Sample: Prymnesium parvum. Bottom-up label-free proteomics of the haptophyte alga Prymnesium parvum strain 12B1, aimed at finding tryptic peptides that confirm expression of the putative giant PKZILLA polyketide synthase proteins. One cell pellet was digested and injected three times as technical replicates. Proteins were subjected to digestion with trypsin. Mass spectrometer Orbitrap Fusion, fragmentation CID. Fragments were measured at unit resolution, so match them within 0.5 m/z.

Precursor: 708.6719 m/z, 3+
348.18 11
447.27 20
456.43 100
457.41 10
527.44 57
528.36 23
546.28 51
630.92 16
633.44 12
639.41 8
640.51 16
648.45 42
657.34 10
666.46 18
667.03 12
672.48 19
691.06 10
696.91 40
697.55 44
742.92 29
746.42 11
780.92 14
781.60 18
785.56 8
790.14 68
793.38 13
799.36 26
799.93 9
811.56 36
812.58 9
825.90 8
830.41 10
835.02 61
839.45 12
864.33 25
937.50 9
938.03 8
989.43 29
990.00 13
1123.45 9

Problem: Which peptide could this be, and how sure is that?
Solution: TMDVVSC[Carbamidomethyl]ASC[Carbamidomethyl]TTNGLAPLVK
Posterior probability: 99%

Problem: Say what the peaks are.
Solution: 348.18: b3; 447.27: b4; 456.43: y4; 457.41: y4 13C; 527.44: y5; 546.28: b5; 630.92: y12^2; 633.44: b6; 640.51: y6; 648.45: b12-H2O^2; 657.34: b12^2; 666.46: y13^2; 697.55: y7; 742.92: b14^2; 746.42: y14^2; 780.92: y15-H2O^2; 790.14: y15^2; 793.38: b7; 799.36: b15^2; 811.56: y8; 812.58: y8 13C; 825.90: b16-H2O^2; 835.02: b16^2; 839.45: y16^2; 864.33: b8; 937.50: y18-H2O^2; 989.43: b19^2

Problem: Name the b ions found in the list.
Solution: b3, b4, b5, b6, b7, b8, b12, b14, b15, b16 and b19.

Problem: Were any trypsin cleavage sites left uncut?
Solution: There are none.

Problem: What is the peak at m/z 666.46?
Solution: The peak at m/z 666.46 belongs to y13^2, i.e. the last 13 residues (ASCTTNGLAPLVK), charge 2+.

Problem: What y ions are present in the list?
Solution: y4, y5, y6, y7, y8, y12, y13, y14, y15 and y16.